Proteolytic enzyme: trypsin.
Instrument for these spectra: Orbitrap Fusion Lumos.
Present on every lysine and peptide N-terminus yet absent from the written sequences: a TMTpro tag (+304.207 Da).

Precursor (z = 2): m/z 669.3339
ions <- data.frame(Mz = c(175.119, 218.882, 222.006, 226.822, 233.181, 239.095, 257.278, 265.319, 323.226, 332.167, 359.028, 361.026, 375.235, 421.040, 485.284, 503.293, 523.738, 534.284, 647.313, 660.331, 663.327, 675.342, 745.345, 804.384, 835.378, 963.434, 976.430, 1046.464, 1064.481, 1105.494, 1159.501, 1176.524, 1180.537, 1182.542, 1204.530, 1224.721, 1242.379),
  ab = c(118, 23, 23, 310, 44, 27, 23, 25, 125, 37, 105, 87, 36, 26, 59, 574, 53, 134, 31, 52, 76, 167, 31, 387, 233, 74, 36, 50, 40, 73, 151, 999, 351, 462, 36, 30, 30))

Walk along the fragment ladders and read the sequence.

Neutral mass 1336.653 Da (precursor m/z 669.3339, 2+).

For the y series, read from the C-terminus and start from water plus a proton (19.018):
y1 175.119: +156.101 = R
y3 375.235: +200.116 = a gap that could be L/I + S, or T + V
y4 503.293: +128.058 = Q
y6 675.342: +172.049 = a gap that could be D + G
y7 804.384: +129.042 = E
y9 976.430: +172.046 = a gap that could be D + G
Intact peptide (MH+) less the final y ion: 361.23 = G with the terminal +304.21

From the N-terminus, the b series, with one proton (1.007) as its origin:
b ion 534.284: +533.277 = a gap that could be D + N, after taking off the terminal +304.21
b ion 663.327: +129.043 = E
b ion 835.378: +172.051 = a gap that could be D + G
b ion 963.434: +128.056 = Q
b ion 1064.481: +101.047 = T
Difference between MH+ less water and the last b ion: 255.17 = a gap that could be R + V

Joining the ladders at b 1064.481 and y 175.119: 99.07 = V

Sequence with mass gaps: G<172.046>E<172.051>QTVR.

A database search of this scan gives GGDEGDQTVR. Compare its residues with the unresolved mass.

The gap of 172.046 is GD, calculated 172.048.
The gap of 172.051 is GD, calculated 172.048.
The whole peptide comes to 1336.654 Da, against 1336.653 measured.

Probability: 0.99
Assigned peaks: 503.293 (y4) | 804.384 (y7) | 835.378 (b6) | 675.342 (y6) | 534.284 (b3) | 175.119 (y1) | 663.327 (b4) | 963.434 (b7) | 485.284 (y4-H2O) | 660.331 (p-H2O(2+)) | 1046.464 (b8-H2O) | 1064.481 (b8) | 375.235 (y3) | 976.430 (y9)